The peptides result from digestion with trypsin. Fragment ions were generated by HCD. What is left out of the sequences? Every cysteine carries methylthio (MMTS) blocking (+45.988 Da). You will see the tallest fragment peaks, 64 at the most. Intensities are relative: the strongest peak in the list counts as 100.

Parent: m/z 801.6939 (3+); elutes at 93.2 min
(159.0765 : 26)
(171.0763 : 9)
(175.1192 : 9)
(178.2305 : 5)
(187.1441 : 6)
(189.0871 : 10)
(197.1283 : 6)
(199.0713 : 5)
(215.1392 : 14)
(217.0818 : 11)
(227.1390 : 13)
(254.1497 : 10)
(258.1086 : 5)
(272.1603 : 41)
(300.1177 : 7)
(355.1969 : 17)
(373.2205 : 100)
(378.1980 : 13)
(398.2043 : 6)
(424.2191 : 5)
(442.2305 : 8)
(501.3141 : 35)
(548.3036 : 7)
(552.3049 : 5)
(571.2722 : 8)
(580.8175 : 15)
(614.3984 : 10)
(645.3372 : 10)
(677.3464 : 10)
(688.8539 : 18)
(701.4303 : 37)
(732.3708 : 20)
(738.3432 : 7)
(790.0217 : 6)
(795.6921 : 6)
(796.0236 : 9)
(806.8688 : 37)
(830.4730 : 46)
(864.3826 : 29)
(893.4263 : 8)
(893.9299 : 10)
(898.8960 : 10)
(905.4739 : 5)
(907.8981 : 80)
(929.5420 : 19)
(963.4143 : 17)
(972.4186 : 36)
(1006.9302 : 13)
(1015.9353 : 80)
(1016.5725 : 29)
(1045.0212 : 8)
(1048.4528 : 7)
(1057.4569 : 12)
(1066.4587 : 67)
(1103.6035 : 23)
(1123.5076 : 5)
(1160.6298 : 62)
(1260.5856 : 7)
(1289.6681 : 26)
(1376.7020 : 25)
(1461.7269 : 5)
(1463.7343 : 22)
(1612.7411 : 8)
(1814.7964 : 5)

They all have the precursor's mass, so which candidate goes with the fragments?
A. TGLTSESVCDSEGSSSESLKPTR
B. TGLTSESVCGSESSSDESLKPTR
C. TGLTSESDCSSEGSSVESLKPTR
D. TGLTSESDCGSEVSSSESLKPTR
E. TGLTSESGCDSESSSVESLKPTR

Option C. Matched ions (b and y): 14 for A, 14 for B, 28 for C, 18 for D and 18 for E.

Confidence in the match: 99%
Ions assigned: b2 (159.0765) | int. TS-H2O (171.0763) | y1 (175.1192) | int. LT-CO (187.1441) | int. TS (189.0871) | int. LT-H2O (197.1283) | int. SE-H2O (199.0713) | int. LT (215.1392) | int. SE (217.0818) | b3-H2O (254.1497) | b3 (272.1603) | b4-H2O (355.1969) | y3 (373.2205) | b5-H2O (442.2305) | y4 (501.3141) | y10++ (552.3049) | b6-H2O (571.2722) | y11++ (580.8175) | y5 (614.3984) | y12++ (645.3372) | y13++ (688.8539) | y6 (701.4303) | y14++ (732.3708) | prec-H2O+++ (795.6921) | prec-NH3+++ (796.0236) | y15++ (806.8688) | y7 (830.4730) | y16++ (864.3826) | y17-H2O++ (898.8960) | y17++ (907.8981) | y8 (929.5420) | y18-H2O++ (963.4143) | y18++ (972.4186) | b20-H2O++ (1006.9302) | b20++ (1015.9353) | y9 (1016.5725) | y20-H2O++ (1057.4569) | y20++ (1066.4587) | y10 (1103.6035) | y11 (1160.6298) | y12 (1289.6681) | y13 (1376.7020) | y14 (1463.7343) | y15 (1612.7411) | y17 (1814.7964)